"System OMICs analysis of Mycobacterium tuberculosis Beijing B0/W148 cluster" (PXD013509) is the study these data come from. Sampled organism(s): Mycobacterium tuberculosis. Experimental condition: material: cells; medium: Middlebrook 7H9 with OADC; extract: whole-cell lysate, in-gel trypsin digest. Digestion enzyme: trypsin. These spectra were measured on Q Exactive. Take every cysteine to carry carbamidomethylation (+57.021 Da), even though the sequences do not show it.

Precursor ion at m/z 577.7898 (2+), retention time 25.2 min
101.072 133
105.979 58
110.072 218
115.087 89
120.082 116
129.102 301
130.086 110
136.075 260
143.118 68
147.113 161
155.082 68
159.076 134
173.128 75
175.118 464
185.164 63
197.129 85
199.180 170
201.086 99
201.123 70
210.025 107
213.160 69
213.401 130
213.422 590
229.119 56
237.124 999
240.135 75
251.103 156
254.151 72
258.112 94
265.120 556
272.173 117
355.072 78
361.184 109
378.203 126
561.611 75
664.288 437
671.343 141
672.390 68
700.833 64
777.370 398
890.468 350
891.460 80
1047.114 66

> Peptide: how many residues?
Length: 10 residues.

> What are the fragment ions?
136.075 -> immonium Y, 173.128 -> int. IS-CO, 175.118 -> y1, 201.123 -> int. IS, 237.124 -> a2, 265.120 -> b2, 361.184 -> y3, 378.203 -> b3, 664.288 -> y6, 777.370 -> y7, 890.468 -> y8

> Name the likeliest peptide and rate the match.
TYLISSEGER
Confidence: 98%

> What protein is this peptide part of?
dTDP-glucose 4,6-dehydratase (rmlB, P9WN65), residues 235 to 244.

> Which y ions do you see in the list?
y1, y3, y6, y7 and y8.